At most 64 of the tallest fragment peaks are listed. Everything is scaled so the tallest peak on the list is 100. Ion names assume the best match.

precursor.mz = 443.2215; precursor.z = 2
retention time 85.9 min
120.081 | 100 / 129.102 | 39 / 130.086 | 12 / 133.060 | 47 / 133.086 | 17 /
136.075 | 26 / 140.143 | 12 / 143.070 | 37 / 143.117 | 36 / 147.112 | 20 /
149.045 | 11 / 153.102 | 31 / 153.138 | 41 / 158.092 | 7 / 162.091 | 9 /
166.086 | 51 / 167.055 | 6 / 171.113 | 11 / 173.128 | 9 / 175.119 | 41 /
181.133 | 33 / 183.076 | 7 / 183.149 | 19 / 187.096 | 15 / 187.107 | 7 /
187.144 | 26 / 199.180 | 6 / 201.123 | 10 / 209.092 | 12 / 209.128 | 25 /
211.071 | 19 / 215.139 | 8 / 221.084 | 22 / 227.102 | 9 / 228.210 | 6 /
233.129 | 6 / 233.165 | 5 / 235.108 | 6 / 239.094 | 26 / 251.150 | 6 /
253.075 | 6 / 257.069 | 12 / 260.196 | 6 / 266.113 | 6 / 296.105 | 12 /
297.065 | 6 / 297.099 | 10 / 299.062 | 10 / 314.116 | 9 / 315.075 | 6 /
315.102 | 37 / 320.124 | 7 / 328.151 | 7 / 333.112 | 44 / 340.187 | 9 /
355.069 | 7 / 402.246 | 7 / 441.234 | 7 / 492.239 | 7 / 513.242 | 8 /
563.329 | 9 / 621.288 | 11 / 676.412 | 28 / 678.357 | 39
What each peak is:
immonium F 120.081
y1 166.086
b3-NH3 328.151
b4 492.239
b5 621.288
Interpretation: KTDFEVF - unlikely, 35%; or something else - likely, 65%

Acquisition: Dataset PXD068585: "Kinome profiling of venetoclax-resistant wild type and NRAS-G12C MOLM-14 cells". Sample species: Homo sapiens. The sample: strain: MOLM-14; material: cells; genotype: NRAS G12C; extract: multiplexed kinase inhibitor bead enrichment. Cleavage enzyme: trypsin. Fragment spectra were generated by HCD and measured on Q Exactive HF.